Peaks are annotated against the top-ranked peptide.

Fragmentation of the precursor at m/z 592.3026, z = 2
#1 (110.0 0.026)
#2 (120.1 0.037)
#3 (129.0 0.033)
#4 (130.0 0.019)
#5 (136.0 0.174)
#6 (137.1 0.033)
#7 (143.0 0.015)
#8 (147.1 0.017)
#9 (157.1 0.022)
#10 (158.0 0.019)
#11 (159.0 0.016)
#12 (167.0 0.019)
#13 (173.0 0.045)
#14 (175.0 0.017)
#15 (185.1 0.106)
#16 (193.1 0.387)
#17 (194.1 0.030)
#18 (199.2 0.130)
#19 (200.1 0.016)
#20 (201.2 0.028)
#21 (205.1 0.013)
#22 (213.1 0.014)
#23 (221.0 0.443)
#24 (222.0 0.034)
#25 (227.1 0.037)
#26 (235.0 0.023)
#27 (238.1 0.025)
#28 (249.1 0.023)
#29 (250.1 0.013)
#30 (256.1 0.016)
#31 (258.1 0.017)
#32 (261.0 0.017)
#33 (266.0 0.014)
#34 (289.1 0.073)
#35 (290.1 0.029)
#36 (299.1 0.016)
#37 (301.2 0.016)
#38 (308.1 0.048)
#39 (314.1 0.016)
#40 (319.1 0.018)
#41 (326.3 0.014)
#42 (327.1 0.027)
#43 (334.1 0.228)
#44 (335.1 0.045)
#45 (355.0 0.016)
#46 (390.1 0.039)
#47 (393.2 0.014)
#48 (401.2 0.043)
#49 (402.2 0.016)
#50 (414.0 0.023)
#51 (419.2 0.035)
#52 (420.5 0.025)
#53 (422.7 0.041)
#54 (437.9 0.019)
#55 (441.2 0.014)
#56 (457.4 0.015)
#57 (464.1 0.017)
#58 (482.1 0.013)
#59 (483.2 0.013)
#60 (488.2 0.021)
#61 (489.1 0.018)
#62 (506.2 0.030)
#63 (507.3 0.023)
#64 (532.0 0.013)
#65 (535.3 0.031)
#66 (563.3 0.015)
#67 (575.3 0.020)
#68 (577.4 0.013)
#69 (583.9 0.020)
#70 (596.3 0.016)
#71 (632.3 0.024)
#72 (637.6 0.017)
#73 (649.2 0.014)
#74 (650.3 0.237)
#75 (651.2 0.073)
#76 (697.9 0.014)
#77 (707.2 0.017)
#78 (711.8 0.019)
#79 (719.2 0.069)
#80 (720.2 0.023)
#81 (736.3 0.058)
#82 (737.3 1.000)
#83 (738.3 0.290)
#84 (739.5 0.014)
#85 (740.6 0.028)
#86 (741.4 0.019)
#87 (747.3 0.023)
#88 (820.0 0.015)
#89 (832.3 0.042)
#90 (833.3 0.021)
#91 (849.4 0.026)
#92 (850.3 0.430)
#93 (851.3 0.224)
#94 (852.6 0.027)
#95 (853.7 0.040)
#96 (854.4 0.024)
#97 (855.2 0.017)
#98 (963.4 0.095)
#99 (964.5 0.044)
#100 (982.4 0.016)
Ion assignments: 136.0 Y immonium | 185.1 y1 | 193.1 a2 | 221.0 b2 | 238.1 y2-18 | 334.1 b3 | 401.2 y3-18 | 488.2 y4-18 | 506.2 y4 | 575.3 y5-18 | 632.3 y6-18 | 650.3 y6 | 651.2 y6 iso1 | 719.2 y7-18 | 737.3 y7 | 738.3 y7 iso1 | 747.3 b8-18 | 832.3 y8-18 | 833.3 y8-18 iso1 | 850.3 y8 | 851.3 y8 iso1 | 963.4 y9 | 964.5 y9 iso1
Proposed peptide: GYLISGSSYAR[Label:13C(6)15N(4)]
Est. probability: 0.99
Formula: C46[13C]6H80N10[15N]4O17; Monoisotopic mass: 1182.5909 Da; Explained intensity: 68%; Species: Homo sapiens; Measured neutral mass: 1182.591 Da; Residues the ladder does not order: G1-Y2, G6-S7, S8-A10

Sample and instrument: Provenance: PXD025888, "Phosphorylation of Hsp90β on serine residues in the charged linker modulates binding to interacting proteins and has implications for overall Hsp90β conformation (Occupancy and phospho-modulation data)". Sample source (organism): Homo sapiens. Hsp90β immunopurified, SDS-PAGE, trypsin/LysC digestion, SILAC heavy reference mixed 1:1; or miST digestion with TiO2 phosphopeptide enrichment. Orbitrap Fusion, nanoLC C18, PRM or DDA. The instrument used was Orbitrap Fusion. Fragments were measured at unit resolution, so match them within 0.5 m/z.